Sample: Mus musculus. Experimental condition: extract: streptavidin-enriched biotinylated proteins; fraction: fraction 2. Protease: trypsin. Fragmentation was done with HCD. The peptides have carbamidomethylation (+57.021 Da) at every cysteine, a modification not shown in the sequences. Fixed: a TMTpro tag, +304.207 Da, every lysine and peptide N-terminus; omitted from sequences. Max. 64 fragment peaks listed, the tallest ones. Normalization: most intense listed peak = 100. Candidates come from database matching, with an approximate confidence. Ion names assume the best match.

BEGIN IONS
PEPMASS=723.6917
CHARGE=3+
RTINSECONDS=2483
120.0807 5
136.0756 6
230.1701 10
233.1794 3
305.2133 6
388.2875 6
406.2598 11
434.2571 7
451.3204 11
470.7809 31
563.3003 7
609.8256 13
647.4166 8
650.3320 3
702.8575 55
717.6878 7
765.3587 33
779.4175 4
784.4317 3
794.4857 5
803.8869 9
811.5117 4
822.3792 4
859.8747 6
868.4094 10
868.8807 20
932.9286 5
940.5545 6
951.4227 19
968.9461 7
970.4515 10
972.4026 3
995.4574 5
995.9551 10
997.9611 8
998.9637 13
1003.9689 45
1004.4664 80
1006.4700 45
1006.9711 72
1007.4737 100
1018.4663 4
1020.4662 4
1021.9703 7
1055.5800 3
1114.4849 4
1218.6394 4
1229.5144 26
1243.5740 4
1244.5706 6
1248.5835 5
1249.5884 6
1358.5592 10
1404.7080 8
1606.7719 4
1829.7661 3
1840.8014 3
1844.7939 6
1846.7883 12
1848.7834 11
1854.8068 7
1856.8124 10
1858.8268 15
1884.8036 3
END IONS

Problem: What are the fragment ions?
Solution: 451.32 y_1, 811.51 y_4, 406.26 y_4^2, 940.55 y_5, 470.78 y_5^2, 1055.58 y_6, 1218.64 y_7, 609.83 y_7^2, 1404.71 y_9, 702.86 y_9^2, 1606.77 y_11, 803.89 y_11^2, 868.41 y_12^2, 434.26 b_1, 563.30 b_2, 650.33 b_3, 765.36 b_4, 822.38 b_5, 951.42 b_6, 1114.48 b_7, 1229.51 b_8, 1358.56 b_9, 859.87 b_12^2, 647.42 y_3-17, 794.49 y_4-17, 717.69 prec-18^3, 120.08 immonium F, 136.08 immonium Y, 305.21 whole tag

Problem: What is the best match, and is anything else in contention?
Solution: EESDGEYDEFGRK
Assignment confidence: 99%

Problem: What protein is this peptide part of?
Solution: Zinc finger Ran-binding domain-containing protein 2 (Zranb2, Q9R020), residues 118 to 130.

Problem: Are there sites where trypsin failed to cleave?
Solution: Yes; the enzyme missed 1, after R12.

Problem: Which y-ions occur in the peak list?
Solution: y1, y4, y5, y6, y7, y9, y11 and y12.

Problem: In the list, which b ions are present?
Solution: b1, b2, b3, b4, b5, b6, b7, b8, b9 and b12.